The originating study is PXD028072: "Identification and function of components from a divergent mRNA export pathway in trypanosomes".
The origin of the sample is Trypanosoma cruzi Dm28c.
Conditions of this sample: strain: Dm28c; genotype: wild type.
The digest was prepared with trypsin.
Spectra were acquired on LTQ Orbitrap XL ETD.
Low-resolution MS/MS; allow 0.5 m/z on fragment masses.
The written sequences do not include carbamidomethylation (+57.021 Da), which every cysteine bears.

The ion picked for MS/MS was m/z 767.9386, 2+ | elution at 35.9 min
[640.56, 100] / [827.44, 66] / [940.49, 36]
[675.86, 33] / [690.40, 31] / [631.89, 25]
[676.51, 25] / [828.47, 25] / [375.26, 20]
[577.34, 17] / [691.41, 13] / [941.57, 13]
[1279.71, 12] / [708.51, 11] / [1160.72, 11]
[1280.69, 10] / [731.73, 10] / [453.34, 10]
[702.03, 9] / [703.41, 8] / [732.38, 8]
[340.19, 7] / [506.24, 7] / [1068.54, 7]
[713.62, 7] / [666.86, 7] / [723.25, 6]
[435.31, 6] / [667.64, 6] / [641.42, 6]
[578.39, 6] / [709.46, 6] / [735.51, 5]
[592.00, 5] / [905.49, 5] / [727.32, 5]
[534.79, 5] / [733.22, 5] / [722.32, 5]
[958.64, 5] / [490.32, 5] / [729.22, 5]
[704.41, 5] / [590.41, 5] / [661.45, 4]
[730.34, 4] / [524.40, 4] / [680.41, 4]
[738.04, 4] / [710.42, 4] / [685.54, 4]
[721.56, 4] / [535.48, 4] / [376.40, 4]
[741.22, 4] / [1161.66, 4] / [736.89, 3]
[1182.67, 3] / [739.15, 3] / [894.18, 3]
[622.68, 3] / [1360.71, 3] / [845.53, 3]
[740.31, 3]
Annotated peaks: 375.26 y(3); 376.40 y(3) isotope; 490.32 y(4); 534.79 y(9)++; 577.34 y(5) or b(6)-H2O; 592.00 y(10)++; 640.56 y(11)++; 675.86 y(12)++; 690.40 y(6); 708.51 b(7); 709.46 b(7) isotope; 827.44 y(7); 845.53 b(8); 940.49 y(8); 958.64 b(9); 1160.72 b(11); 1161.66 b(11) isotope; 1182.67 y(10); 1279.71 y(11); 1280.69 y(11) isotope; 1360.71 b(13)
Best hit: AIAPNKLHLSDTVR, 99%
Molecular formula: C67H115N21O20 | Share of listed intensity explained: 56% | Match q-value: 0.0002 | Observed mass: 1533.863 Da | Order taken from the database: A1-I2, T12-V13